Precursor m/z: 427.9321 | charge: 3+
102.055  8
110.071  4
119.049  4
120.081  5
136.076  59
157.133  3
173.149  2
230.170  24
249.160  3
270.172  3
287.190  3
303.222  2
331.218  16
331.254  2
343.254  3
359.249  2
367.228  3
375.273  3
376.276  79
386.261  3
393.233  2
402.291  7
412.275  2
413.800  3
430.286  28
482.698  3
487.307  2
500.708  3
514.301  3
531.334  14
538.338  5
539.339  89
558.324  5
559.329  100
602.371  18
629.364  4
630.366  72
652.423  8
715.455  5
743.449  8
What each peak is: 559.329 is b3+ | 539.339 is y2+ | 376.276 is y1+ | 630.366 is b4+ | 136.076 is Imm-Y | 430.286 is b2+ | 230.170 is tag ion | 602.371 is a4+ | 331.218 is b1+ | 531.334 is a3+ | 743.449 is b5+ | 102.055 is Imm-E | 652.423 is y3+ | 402.291 is a2+ | 715.455 is a5+ | 270.172 is y2++ | 359.249 is y1-NH3+ | 303.222 is a1+ | 412.275 is b2-H2O+
Possible sequences:
1. (+229.16)-TVEALYK(+229.16) [almost certain, 99%]
Molecular formula: C54[13C]8H102N10[15N]2O16
Calculated monoisotopic mass: 1280.7746 Da
Precursor error: -0.1 ppm
Cleavages seen: 6 of 6
Protein match: Solute carrier family 25 member 3 (Slc25a3, P16036)
Measured neutral mass: 1280.774 Da
Stretches of unproven order: none

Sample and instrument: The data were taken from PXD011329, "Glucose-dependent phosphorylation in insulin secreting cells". Sample: Rattus norvegicus. Proteins were digested with trypsin. Instrument for these spectra: LTQ Orbitrap Elite.